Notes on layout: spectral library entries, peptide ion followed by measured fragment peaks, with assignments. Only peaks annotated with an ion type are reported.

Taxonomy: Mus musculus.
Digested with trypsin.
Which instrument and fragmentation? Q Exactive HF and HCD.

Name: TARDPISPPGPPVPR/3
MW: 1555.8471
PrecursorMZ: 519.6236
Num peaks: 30
155.0814 64 b2-H2O
157.0970 119 SP-CO internal
175.1191 35 y1
185.0918 86 SP internal
195.1129 41 PP internal
252.1340 76 PPG internal
255.1442 50 y2-NH3
271.1402 29 b5^2+
272.1700 42 y2
283.1761 304 y5^2+
329.1912 50 b3
360.2130 303 y7^2+
408.7396 793 y8^2+
419.7241 69 b8^2+
444.2202 224 b4
448.2538 31 PGPPV internal
468.2930 188 y4
487.7556 29 b10-H2O^2+
541.2729 96 b5
545.3104 28 PPGPPV internal
565.3452 237 y5
622.3677 306 y6
626.3613 175 a6
654.3577 219 b6
713.3956 167 a7
719.4222 999 y7
723.3777 408 b7-H2O
741.3886 455 b7
816.4756 156 y8
903.5054 80 y9
How sure: 99%